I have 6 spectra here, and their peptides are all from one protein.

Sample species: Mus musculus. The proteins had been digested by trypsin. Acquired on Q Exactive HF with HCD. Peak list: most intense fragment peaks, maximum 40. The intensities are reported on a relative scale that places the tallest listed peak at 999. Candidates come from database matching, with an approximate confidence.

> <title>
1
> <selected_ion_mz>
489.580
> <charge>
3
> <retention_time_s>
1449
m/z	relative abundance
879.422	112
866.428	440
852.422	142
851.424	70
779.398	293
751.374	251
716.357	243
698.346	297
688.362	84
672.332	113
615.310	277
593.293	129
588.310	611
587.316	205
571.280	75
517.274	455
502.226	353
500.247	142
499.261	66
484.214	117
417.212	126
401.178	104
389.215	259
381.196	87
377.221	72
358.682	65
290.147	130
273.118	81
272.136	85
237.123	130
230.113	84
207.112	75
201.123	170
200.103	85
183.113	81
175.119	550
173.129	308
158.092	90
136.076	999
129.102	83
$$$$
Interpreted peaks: imm(Y) 136.08, y1-NH3+ 158.09, y1+ 175.12, internal AQ 200.10, b2+ 272.14, y2-NH3+ 273.12, y2+ 290.15, b6++ 358.68, y3+ 389.22, b3+ 401.18, b4-H2O+ 484.21, y4-H2O+ 499.26, y4-NH3+ 500.25, b4+ 502.23, y4+ 517.27, y5-NH3+ 571.28, a5+ 587.32, y5+ 588.31, b5+ 615.31, a6+ 688.36, b6-H2O+ 698.35, b6+ 716.36, y6+ 751.37, a7+ 851.42, y7+ 852.42, b7+ 879.42
Top candidate: RDETLTYAQVDR (0.99)

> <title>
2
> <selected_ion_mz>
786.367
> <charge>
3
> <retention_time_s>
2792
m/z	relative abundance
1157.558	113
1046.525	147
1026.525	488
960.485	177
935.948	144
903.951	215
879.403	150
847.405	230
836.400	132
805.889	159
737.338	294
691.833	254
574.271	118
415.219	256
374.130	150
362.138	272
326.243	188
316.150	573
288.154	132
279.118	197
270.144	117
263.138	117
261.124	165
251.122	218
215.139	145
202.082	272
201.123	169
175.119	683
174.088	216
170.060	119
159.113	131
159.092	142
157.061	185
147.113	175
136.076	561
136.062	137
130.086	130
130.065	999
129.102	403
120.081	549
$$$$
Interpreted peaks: imm(F) 120.08, imm(Y) 136.08, a2+ 174.09, y1+ 175.12, b2+ 202.08, b4+ 374.13, y4+ 574.27, y10++ 691.83, y5+ 737.34, y12++ 805.89, y6+ 836.40, y13-CH4SO++ 847.41, y13++ 879.40, y14-CH4SO++ 903.95, y14++ 935.95
Top candidate: NSGDLLM(+15.99)IDRENFVYFHDR (0.99)

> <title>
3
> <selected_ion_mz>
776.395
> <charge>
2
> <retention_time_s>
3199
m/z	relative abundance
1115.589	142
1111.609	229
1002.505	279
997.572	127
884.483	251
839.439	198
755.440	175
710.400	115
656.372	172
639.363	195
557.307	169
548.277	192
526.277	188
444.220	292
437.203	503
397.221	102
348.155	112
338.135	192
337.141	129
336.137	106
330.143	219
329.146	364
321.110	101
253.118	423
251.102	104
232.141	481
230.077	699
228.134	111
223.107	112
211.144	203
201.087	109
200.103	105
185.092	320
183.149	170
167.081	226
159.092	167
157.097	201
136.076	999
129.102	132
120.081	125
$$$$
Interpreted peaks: imm(F) 120.08, imm(Y) 136.08, y2+ 253.12, internal PSY-H2O 330.14, internal PSY 348.16, y4+ 437.20, b4+ 526.28, b5+ 639.36, b6+ 710.40, b7+ 839.44, b8+ 1002.51, b9+ 1115.59
Top candidate: LFQHIAEYLPSYA (0.99)

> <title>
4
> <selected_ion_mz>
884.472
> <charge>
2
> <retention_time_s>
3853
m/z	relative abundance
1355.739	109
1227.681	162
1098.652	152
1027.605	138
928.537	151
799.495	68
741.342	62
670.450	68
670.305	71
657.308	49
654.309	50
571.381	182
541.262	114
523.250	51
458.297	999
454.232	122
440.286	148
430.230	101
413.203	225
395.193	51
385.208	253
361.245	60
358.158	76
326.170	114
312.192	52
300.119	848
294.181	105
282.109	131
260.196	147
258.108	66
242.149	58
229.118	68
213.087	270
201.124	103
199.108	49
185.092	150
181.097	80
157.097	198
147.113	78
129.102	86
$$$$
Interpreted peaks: y1-H2O+ 129.10, y1+ 147.11, a2+ 157.10, internal PT-H2O 181.10, b2+ 185.09, internal PT 199.11, internal DL-CO 201.12, internal PD 213.09, internal DL 229.12, internal LQ 242.15, internal QE 258.11, y2+ 260.20, b3-H2O+ 282.11, internal LPT-H2O 294.18, b3+ 300.12, internal LPT 312.19, internal PDL 326.17, internal VEE 358.16, y3+ 361.25, a4+ 385.21, b4-H2O+ 395.19, b4+ 413.20, y4-H2O+ 440.29, internal PDLQ 454.23, y4+ 458.30, b5-H2O+ 523.25, b5+ 541.26, y5+ 571.38, internal PDLQEA 654.31, b6+ 670.31, y6+ 670.45, b7+ 741.34, y7+ 799.50, y8+ 928.54, y9+ 1027.61, y11+ 1227.68, y12+ 1355.74
Top candidate: SPDLQEAVEEVLPTLK (0.99)

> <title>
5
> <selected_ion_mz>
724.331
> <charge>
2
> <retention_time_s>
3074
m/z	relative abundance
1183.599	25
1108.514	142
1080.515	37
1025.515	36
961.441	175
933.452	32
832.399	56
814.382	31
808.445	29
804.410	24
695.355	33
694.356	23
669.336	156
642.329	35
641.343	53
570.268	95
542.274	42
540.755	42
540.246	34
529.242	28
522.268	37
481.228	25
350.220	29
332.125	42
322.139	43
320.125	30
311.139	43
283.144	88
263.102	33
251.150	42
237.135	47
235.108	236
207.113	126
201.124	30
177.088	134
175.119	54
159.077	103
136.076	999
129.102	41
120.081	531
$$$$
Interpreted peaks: imm(F) 120.08, imm(Y) 136.08, y2-H2O+ 159.08, y2+ 177.09, internal YA-CO 207.11, internal YA 235.11, internal HV 237.14, internal IH 251.15, internal FY-CO 283.14, internal FY 311.14, b3+ 320.13, y3-H2O+ 322.14, internal IHV 350.22, b8++ 481.23, internal HVYE 529.24, a5+ 542.27, b5+ 570.27, a6+ 641.34, b6+ 669.34, a7+ 804.41, b7-H2O+ 814.38, b7+ 832.40, a8+ 933.45, b8+ 961.44, a9+ 1080.52, b9+ 1108.51
Top candidate: FGDIHVYEFYAS (0.99)

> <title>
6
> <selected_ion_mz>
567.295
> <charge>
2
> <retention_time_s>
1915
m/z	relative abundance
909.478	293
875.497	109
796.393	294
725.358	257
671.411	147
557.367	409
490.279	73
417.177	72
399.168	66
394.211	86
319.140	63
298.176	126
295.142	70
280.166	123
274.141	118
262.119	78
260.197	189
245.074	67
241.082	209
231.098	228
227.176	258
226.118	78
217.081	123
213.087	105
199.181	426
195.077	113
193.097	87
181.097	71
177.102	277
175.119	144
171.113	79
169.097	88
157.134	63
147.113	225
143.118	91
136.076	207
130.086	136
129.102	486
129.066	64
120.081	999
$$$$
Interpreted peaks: imm(F) 120.08, y1-H2O+ 129.10, y1-NH3+ 130.09, y1+ 147.11, a2+ 231.10, b2-H2O+ 241.08, y2+ 260.20, internal PTV-H2O 280.17, internal PTV 298.18, internal GFN 319.14, y5+ 557.37, y6+ 671.41, y8+ 875.50
Top candidate: EEGFNPTVIK (0.99)

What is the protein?
Long-chain fatty acid transport protein 2 (Slc27a2, O35488).

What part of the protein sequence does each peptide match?
RDETLTYAQVDR (75-86), SPDLQEAVEEVLPTLK (158-173), FGDIHVYEFYAS (353-364), NSGDLLMIDRENFVYFHDR (462-480), LFQHIAEYLPSYA (542-554), EEGFNPTVIK (580-589).

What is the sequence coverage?
Covered: 82 of 620 residues = 13%.